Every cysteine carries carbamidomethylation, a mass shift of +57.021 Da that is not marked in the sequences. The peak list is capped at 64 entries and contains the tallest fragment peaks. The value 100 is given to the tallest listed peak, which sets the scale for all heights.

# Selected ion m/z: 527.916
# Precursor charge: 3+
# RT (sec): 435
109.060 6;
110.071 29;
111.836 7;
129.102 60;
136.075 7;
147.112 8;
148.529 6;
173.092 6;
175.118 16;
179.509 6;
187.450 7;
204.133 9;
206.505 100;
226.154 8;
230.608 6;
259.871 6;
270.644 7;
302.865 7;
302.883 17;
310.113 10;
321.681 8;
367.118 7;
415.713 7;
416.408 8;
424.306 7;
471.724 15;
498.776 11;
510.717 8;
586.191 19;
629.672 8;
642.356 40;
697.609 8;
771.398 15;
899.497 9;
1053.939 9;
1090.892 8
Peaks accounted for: 110.071 imm H | 175.118 y1 | 310.113 int GHD | 321.681 y5 2+ | 498.776 y8 2+ | 586.191 b5 | 642.356 y5 | 771.398 y6 | 899.497 y7
Peptide call: M(ox)EGHDPKEPEQLR [90%]
Modified residues: oxidation on M1 | Molecular formula: C65H104N20O24S | Calculated mass: 1580.7253 Da | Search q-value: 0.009 | Stretches of unproven order: M1-D5, P9-L12

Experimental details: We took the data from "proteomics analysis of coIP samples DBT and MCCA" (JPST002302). The sample derives from Mus musculus. The sample: treatment: anti-MCCA antibody pull-down. Digestion protease: trypsin. How were the spectra acquired? On Q Exactive, using HCD.